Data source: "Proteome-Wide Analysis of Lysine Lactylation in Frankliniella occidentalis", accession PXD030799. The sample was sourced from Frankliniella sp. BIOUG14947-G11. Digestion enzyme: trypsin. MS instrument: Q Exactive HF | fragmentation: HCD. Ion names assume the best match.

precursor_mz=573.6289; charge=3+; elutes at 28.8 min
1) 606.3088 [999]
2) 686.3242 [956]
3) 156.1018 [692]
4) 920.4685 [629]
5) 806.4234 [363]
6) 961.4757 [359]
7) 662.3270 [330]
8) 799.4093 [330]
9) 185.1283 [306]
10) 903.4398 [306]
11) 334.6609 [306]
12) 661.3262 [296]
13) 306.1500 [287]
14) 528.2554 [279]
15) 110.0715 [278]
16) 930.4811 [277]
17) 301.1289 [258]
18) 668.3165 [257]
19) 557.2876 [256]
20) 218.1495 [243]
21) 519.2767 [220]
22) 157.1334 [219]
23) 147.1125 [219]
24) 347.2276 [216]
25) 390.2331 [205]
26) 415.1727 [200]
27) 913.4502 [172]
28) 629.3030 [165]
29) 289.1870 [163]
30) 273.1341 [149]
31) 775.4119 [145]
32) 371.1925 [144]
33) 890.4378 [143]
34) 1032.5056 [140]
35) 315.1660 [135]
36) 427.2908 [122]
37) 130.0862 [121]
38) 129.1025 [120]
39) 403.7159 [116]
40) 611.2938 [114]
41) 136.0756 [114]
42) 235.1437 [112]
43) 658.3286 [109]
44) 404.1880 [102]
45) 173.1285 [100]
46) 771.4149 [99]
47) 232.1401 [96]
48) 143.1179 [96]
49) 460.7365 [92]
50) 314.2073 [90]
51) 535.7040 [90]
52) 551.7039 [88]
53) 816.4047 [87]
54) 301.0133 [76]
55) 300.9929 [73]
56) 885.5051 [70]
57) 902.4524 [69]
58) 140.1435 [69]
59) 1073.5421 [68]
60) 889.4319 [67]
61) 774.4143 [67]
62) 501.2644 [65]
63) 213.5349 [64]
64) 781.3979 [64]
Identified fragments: 147.11 y1 | 218.15 y2 | 289.19 y3 | 390.23 y4 | 519.28 y5 | 606.31 y6 | 806.42 y7 | 403.72 y7 2+ | 920.47 y8 | 460.74 y8 2+ | 301.13 b2 | 415.17 b4 | 528.26 b5 | 629.30 b6 | 686.32 b7 | 799.41 b8 | 913.45 b9 | 557.29 b10 2+ | 129.10 y1-H2O | 130.09 y1-NH3 | 501.26 y5-H2O | 902.45 y8-H2O | 903.44 y8-NH3 | 1073.54 y10-NH3 | 611.29 b6-H2O | 306.15 b6-H2O 2+ | 668.32 b7-H2O | 334.66 b7-H2O 2+ | 781.40 b8-H2O | 273.13 a2 | 658.33 a7 | 771.41 a8 | 315.17 internal NK[Lactyl] | 110.07 H immonium | 136.08 Y immonium
Candidates:
1. HYGGLTGLNK[Lactyl]SETAAK: 90%
Formula: C74H119N21O26; Theoretical neutral mass: 1717.8635 Da; Error: +0.8 ppm; Explained intensity: 64%